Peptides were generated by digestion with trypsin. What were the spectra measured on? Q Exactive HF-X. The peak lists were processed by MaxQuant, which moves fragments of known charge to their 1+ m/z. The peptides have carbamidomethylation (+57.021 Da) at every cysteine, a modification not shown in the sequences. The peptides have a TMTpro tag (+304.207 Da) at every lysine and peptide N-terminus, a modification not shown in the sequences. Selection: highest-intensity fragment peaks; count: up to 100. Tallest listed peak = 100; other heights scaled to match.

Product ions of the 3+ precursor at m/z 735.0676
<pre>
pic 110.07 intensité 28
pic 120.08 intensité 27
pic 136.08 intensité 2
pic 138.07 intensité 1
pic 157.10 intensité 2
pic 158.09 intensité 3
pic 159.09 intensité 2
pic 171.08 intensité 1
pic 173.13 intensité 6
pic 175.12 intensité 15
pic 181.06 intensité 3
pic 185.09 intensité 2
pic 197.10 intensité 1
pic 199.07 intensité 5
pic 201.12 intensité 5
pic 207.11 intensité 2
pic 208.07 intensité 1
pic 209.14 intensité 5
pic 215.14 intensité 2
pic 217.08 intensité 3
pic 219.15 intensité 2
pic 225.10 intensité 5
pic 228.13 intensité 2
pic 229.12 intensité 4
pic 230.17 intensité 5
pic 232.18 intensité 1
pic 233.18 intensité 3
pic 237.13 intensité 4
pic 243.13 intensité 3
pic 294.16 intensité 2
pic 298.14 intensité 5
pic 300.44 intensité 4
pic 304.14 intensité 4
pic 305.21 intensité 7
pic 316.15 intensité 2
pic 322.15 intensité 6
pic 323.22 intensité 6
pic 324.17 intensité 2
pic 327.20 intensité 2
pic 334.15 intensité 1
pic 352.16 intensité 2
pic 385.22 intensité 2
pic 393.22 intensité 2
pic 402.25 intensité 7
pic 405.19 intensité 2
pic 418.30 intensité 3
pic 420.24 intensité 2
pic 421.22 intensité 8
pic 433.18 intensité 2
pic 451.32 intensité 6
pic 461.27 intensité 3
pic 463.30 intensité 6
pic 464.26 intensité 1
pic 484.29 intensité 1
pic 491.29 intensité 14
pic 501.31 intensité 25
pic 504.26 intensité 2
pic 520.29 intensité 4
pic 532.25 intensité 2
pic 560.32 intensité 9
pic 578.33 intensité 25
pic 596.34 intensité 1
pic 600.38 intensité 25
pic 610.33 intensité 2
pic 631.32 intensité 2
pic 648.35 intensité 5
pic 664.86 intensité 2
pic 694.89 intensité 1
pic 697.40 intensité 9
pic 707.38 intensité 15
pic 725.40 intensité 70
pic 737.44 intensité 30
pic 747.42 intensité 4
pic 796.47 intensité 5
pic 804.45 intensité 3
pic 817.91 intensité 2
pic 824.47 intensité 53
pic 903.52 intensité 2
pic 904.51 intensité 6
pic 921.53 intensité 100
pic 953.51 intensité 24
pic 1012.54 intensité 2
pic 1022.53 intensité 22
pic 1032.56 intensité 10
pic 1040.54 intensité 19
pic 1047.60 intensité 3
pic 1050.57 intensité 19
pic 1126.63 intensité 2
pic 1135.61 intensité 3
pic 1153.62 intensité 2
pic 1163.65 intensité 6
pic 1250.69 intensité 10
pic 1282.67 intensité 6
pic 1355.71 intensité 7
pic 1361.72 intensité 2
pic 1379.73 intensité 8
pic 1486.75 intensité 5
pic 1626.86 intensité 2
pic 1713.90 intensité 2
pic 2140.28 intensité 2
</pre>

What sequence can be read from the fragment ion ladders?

At charge 3+, a precursor m/z of 735.0676 gives a neutral mass of 2202.181 Da.

y ions, from the C-terminus, starting at water plus a proton (19.018):
y1 175.12: +156.10 = R
y3 402.25: +227.13 = a gap that may be A + R, or L/I + N, or Q + V (this step gives no order)
y4 501.31: +99.06 = V
y5 600.38: +99.07 = V
y6 737.44: +137.06 = H
y8 921.53: +184.09 = a gap that may be P + S (this step gives no order)
y9 1050.57: +129.04 = E
y10 1163.65: +113.08 = L/I
y11 1250.69: +87.04 = S
Subtract the last y ion from the whole peptide (MH+): 952.50 = an open gap

In the b series, reading runs from the N-terminus and begins at a proton (1.007):
b1 491.29: +490.28 = W with the terminal +304.21
b2 578.33: +87.04 = S
b3 725.40: +147.07 = F
b4 824.47: +99.07 = V
b5 953.51: +129.04 = E
b6 1040.54: +87.03 = S
b7 1153.62: +113.08 = L/I
b8 1282.67: +129.05 = E
b9 1379.73: +97.06 = P

Between the cleavages of b 1379.73 and y 737.44, by the precursor mass: 87.03 = S

That gives WSFVESLEPSHVV[gap 227.13]R; these steps do not settle the rest. L = Leu or Ile.

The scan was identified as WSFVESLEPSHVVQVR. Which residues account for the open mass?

Gap 227.13 -> QV (227.127)
The peptide's calculated mass is 2202.176 Da.

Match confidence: very high
Matched peaks: 175.12 y1, 402.25 y3, 501.31 y4, 600.38 y5, 737.44 y6, 921.53 y8, 461.27 y8++, 1050.57 y9, 1163.65 y10, 1250.69 y11, 491.29 b1, 578.33 b2, 725.40 b3, 824.47 b4, 953.51 b5, 1040.54 b6, 1153.62 b7, 1282.67 b8, 1379.73 b9, 158.09 y1-NH3, 385.22 y3-NH3, 484.29 y4-NH3, 903.52 y8-H2O, 904.51 y8-NH3, 1032.56 y9-H2O, 560.32 b2-H2O, 707.38 b3-H2O, 1022.53 b6-H2O, 1135.61 b7-H2O, 463.30 a1, 697.40 a3, 796.47 a4, 1012.54 a6, 157.10 int. PS-CO, 173.13 int. SL-CO, 185.09 int. PS, 197.10 int. SH-CO, 199.07 int. ES-H2O, 201.12 int. SL, 209.14 int. HV-CO, 215.14 int. LE-CO, 217.08 int. ES, 225.10 int. SH, 228.13 int. VQ, 229.12 int. VE, 237.13 int. HV, 243.13 int. LE, 298.14 int. VES-H2O, 304.14 int. PSH-H2O, 316.15 int. VES, 322.15 int. PSH, 324.17 int. SHV, 327.20 int. VVQ, 421.22 int. PSHV, 464.26 int. HVVQ, 520.29 int. PSHVV, 648.35 int. PSHVVQ, 110.07 imm H, 120.08 imm F, 159.09 imm W, 305.21 whole tag